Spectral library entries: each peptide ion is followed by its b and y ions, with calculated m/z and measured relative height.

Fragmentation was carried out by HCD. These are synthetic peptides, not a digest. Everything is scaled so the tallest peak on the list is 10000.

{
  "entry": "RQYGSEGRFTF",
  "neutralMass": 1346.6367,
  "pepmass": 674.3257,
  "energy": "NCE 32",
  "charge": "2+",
  "msms": [[166.086,2800,"y1"],[267.134,4500,"y2"],[285.167,1400,"b2"],[414.202,400,"y3"],[448.230,1100,"b3"],[467.728,7798,"b8++"],[505.252,800,"b4"],[541.262,1400,"b9++"],[591.786,4099,"b10++"],[592.284,10000,"b5"],[627.325,6499,"y5"],[721.326,7598,"b6"],[756.367,700,"y6"],[778.348,2000,"b7"],[843.400,800,"y7"],[900.421,3999,"y8"],[1063.484,5498,"y9"],[1191.543,5498,"y10"]]
}

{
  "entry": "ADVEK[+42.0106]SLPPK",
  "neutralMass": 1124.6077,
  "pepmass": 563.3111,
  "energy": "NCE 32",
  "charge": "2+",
  "msms": [[147.113,700,"y1"],[187.071,800,"b2"],[244.166,2300,"y2"],[286.140,600,"b3"],[341.218,10000,"y3"],[356.224,100,"y6++"],[415.182,300,"b4"],[420.745,200,"y7++"],[454.302,400,"y4"],[470.279,600,"y8++"],[541.334,1100,"y5"],[585.288,300,"b5"],[672.320,200,"b6"],[711.440,2300,"y6"],[840.483,3201,"y7"],[939.551,1100,"y8"],[1054.578,300,"y9"]]
}

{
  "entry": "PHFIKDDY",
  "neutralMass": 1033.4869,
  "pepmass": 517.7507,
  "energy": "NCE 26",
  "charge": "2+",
  "msms": [[182.081,3101,"y1"],[235.119,8701,"b2"],[297.108,800,"y2"],[369.700,400,"b6++"],[382.187,900,"b3"],[427.214,3101,"b7++"],[469.224,10000,"y7++"],[495.271,600,"b4"],[540.230,2200,"y4"],[623.366,300,"b5"],[653.314,2000,"y5"],[738.393,500,"b6"],[800.383,8198,"y6"],[937.441,1600,"y7"]]
}

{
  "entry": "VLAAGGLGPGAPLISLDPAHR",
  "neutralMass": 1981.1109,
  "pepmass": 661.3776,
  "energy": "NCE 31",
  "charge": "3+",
  "msms": [[175.119,1200,"y1"],[213.160,5601,"b2"],[240.638,700,"y4++"],[284.197,3501,"b3"],[298.151,100,"y5++"],[312.178,300,"y2"],[355.234,500,"b4"],[383.215,200,"y3"],[412.255,200,"b5"],[454.751,400,"y8++"],[469.277,800,"b6"],[480.268,10000,"y4"],[559.819,3401,"y10++"],[595.295,1600,"y5"],[623.849,100,"y12++"],[639.382,1000,"b8"],[672.375,4199,"y13++"],[700.886,4199,"y14++"],[708.379,1200,"y6"],[757.428,500,"y15++"],[785.939,500,"y16++"],[793.457,400,"b10"],[795.411,5400,"y7"],[814.449,1400,"y17++"],[849.968,900,"y18++"],[864.494,1600,"b11"],[885.487,1400,"y19++"],[904.507,200,"b20++"],[908.495,2300,"y8"],[1021.579,600,"y9"],[1074.631,400,"b13"],[1118.632,7998,"y10"],[1189.669,400,"y11"],[1246.690,300,"y12"],[1343.743,900,"y13"],[1400.765,500,"y14"]]
}

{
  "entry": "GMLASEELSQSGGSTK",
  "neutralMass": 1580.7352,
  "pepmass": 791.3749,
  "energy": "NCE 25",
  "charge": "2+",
  "msms": [[147.113,500,"y1"],[189.069,2500,"b2"],[248.160,600,"y2"],[302.153,5698,"b3"],[335.193,600,"y3"],[373.190,2800,"b4"],[392.214,700,"y4"],[449.235,1899,"y5"],[460.222,1000,"b5"],[536.267,3101,"y6"],[589.265,900,"b6"],[605.283,400,"y12++"],[640.802,1100,"y13++"],[664.326,2400,"y7"],[697.344,2300,"y14++"],[718.308,1801,"b7"],[751.358,8501,"y8"],[831.392,1801,"b8"],[864.442,4800,"y9"],[918.424,800,"b9"],[993.485,5200,"y10"],[1046.482,500,"b10"],[1122.527,3899,"y11"],[1133.514,400,"b11"],[1209.559,10000,"y12"],[1247.557,100,"b13"],[1280.596,5298,"y13"],[1334.589,100,"b14"],[1393.681,800,"y14"]]
}

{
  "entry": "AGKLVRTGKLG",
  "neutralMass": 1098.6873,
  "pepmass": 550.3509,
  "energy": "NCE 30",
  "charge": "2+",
  "msms": [[189.123,1801,"y2"],[257.161,1500,"b3"],[317.218,300,"y3"],[370.245,2400,"b4"],[422.274,500,"y8++"],[456.293,6699,"b9++"],[469.313,600,"b5"],[475.287,400,"y5"],[486.322,3401,"y9++"],[512.835,10000,"b10++"],[514.832,2600,"y10++"],[625.414,600,"b6"],[631.389,1801,"y6"],[730.457,4299,"y7"],[783.484,400,"b8"],[843.541,4399,"y8"],[911.578,1899,"b9"]]
}

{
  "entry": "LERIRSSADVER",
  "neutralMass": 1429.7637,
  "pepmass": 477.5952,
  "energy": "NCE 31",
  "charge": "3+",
  "msms": [[175.119,3999,"y1"],[243.134,500,"b2"],[304.162,400,"y2"],[334.714,1100,"b5++"],[378.230,400,"b6++"],[399.235,600,"b3"],[403.230,3799,"y3"],[421.746,200,"b7++"],[457.264,300,"b8++"],[460.233,500,"y8++"],[512.319,100,"b4"],[514.778,10000,"b9++"],[516.775,1200,"y9++"],[518.257,1500,"y4"],[564.312,1600,"b10++"],[589.294,900,"y5"],[628.833,5601,"b11++"],[676.326,700,"y6"],[763.358,800,"y7"]]
}

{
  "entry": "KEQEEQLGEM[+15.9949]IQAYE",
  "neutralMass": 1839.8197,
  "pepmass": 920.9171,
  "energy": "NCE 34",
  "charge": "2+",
  "msms": [[148.060,3799,"y1"],[258.145,700,"b2"],[311.124,10000,"y2"],[382.161,700,"y3"],[386.203,1700,"b3"],[471.730,700,"b8++"],[510.219,1300,"y4"],[515.246,1300,"b4"],[536.251,2600,"b9++"],[609.769,4600,"b10++"],[623.304,700,"y5"],[644.289,2600,"b5"],[666.311,600,"b11++"],[765.859,2000,"b13++"],[772.347,3799,"b6"],[885.431,6602,"b7"],[942.453,1700,"b8"],[1071.495,4399,"b9"],[1218.531,3701,"b10"],[1331.615,1300,"b11"]]
}

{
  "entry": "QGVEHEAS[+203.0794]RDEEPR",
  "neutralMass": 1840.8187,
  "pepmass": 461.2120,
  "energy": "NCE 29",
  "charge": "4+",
  "msms": [[175.119,400,"y1"],[272.172,10000,"y2"],[401.214,400,"y3"],[476.883,200,"y10+++"],[530.257,1000,"y4"],[546.252,800,"y7++"],[571.927,500,"y13+++"],[581.770,1000,"y8++"],[645.284,200,"y5"],[646.292,1899,"y9++"],[714.821,600,"y10++"],[779.342,100,"y11++"]]
}

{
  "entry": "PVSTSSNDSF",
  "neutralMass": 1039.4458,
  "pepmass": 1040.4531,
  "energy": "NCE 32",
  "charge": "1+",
  "msms": [[197.128,9102,"b2"],[253.118,900,"y2"],[284.160,10000,"b3"],[385.208,4399,"b4"],[472.240,2600,"b5"],[482.188,900,"y4"],[569.220,1200,"y5"],[656.252,1899,"y6"],[673.315,1100,"b7"],[788.342,6899,"b8"],[844.332,2000,"y8"],[875.374,1100,"b9"]]
}

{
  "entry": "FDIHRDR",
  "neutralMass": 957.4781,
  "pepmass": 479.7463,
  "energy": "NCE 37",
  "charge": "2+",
  "msms": [[175.119,6299,"y1"],[263.103,1801,"b2"],[290.146,1000,"y2"],[292.157,2000,"y4++"],[348.699,10000,"y5++"],[376.187,200,"b3"],[406.212,800,"y6++"],[446.247,100,"y3"],[513.246,200,"b4"],[583.306,300,"y4"],[669.347,400,"b5"],[784.374,1400,"b6"]]
}